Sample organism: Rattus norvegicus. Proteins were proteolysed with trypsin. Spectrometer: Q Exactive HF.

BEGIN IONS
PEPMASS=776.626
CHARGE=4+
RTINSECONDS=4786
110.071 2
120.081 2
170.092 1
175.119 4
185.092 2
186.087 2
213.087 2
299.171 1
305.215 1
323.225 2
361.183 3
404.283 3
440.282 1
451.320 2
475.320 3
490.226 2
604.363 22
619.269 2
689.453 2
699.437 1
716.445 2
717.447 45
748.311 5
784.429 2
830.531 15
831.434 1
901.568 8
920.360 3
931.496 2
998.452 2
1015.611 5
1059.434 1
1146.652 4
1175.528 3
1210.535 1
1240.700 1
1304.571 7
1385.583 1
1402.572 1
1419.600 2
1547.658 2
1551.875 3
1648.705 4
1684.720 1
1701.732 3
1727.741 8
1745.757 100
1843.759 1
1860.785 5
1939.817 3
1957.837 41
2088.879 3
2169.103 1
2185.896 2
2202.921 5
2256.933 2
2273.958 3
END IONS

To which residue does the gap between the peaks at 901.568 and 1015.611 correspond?
Peak-to-peak difference 114.043; matches asparagine (N), residue mass 114.043.

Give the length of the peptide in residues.
A total of 25 residues.

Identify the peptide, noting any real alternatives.
[TMTpro]-VAELLANMPDPTQDEVRGDEEEGER - confident

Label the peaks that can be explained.
y1 +R 175.119, y3 +GE 361.183, y4 +E 490.226, y5 +E 619.269, y6 +E 748.311, y8 +GD 920.360, y10 +VR 1175.528, y11 +E 1304.571, y12 +D 1419.600, y13 +Q 1547.658, y14 +T 1648.705, y15 +P 1745.757, y16 +D 1860.785, y17 +P 1957.837, y18 +M 2088.879, y19 +N 2202.921, y20 +A 2273.958, b1 +[TMTpro]-V 404.283, b2 +A 475.320, b3 +E 604.363, b4 +L 717.447, b5 +L 830.531, b6 +A 901.568, b7 +N 1015.611, b8 +M 1146.652, y9-NH3 1059.434, y12-NH3 1402.572, y15-H2O 1727.741, y16-NH3 1843.759, y17-H2O 1939.817, y19-NH3 2185.896, y20-NH3 2256.933, b4-H2O 699.437, a4 689.453, int(PD-CO) 185.092, int(AN) 186.087, int(PD) 213.087, int(LAN) 299.171, cleaved tag 305.215

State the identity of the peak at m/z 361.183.
The m/z 361.183 peak is y3, meaning the last 3 residues (GER), charge 1+.